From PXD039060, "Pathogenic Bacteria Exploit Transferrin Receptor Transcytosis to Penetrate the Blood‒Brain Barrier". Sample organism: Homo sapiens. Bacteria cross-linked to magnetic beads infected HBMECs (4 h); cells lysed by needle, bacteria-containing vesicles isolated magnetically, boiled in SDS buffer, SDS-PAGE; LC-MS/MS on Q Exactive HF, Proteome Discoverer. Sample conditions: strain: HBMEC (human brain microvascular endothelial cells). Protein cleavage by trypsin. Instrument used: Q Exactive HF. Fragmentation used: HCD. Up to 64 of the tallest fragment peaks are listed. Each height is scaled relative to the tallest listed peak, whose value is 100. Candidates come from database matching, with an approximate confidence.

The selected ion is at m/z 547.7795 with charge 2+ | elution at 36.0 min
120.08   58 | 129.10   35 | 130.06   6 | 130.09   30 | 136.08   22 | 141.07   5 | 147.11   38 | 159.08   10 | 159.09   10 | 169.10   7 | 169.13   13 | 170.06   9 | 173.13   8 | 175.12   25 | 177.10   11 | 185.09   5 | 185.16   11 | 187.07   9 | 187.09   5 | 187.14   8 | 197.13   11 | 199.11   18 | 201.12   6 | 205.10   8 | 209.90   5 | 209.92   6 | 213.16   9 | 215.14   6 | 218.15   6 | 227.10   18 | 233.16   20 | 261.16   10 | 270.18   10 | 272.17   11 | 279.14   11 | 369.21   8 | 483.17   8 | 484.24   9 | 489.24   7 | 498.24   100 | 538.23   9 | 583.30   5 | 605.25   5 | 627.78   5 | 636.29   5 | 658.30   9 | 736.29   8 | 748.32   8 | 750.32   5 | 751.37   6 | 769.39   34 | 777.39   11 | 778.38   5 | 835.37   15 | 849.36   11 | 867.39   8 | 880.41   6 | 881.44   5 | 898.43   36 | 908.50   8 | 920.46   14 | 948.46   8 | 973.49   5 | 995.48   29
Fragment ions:
y1 +K: 147.11
y4 +D(+21.98)TV: 484.24
y5 +V: 583.30
y6 +W: 769.39
y7 +E: 898.43
y8 +P: 995.48
y8^2: 498.24
b2 +VP: 197.13
b6: 748.32
y1-18: 129.10
y1-17: 130.09
y6-18: 751.37
y7-18: 880.41
y8-18^2: 489.24
a2: 169.13
int(TV-28): 173.13
int(PE-28): 199.11
int(TV): 201.12
int(PE): 227.10
immonium W: 159.09
Possible sequences:
- VPEWVDTVK with a sodium ion in place of a proton (+21.982 Da) (unlocalised)	probable, 90%
Protein: Small ribosomal subunit protein eS19 (RPS19, P39019)
Taxon: Homo sapiens